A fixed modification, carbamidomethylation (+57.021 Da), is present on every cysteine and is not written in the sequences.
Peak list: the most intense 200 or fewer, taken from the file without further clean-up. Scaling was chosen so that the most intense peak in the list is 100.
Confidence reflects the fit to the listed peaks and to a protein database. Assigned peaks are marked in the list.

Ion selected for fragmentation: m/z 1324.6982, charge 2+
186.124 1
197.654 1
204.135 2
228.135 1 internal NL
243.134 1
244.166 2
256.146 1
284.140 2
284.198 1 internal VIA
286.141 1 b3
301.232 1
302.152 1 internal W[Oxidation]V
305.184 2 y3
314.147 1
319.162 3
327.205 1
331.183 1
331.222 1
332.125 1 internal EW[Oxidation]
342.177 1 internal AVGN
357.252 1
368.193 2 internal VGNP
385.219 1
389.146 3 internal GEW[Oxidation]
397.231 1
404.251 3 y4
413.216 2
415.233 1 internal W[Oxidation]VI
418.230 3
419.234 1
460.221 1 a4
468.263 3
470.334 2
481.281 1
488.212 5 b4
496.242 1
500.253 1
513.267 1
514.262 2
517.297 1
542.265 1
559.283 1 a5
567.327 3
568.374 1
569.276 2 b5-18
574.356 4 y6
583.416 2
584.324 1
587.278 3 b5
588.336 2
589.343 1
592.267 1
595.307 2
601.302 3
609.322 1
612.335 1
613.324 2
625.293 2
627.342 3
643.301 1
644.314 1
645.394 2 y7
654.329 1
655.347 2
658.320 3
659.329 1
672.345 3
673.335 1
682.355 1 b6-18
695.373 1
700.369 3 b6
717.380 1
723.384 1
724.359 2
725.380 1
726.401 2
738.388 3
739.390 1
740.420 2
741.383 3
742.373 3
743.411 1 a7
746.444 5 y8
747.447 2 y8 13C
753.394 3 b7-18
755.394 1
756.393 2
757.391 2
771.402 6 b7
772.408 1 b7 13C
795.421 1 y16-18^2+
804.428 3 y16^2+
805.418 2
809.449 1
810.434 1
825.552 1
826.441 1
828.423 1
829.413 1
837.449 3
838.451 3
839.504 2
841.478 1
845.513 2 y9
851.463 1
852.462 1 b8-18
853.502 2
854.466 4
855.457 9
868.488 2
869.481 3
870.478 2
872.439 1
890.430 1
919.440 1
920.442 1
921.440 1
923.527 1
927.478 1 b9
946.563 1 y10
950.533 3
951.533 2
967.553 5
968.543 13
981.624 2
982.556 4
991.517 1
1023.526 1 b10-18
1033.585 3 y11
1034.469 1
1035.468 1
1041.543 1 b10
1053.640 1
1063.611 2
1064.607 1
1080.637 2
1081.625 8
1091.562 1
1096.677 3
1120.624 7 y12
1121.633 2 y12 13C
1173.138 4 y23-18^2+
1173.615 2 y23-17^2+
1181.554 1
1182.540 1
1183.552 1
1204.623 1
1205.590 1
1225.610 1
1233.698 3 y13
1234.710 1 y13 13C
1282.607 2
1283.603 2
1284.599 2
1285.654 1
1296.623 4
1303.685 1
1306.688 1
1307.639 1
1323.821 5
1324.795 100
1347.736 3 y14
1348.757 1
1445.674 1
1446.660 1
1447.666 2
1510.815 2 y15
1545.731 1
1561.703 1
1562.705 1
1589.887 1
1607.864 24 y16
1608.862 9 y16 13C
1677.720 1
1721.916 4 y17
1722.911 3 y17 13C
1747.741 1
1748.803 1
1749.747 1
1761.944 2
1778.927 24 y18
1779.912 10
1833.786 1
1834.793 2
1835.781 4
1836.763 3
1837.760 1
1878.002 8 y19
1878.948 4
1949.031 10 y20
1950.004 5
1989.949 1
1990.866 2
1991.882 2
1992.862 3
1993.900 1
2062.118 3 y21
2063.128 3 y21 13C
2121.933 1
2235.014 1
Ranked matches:
1) VGEW[Oxidation]VIAVGNPYNLSSTVTAGIVSAK - moderate, 70%

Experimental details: Sample origin: Segatella baroniae B14. Proteolysis was carried out with trypsin. Instrument: Q Exactive HF; fragmentation: HCD.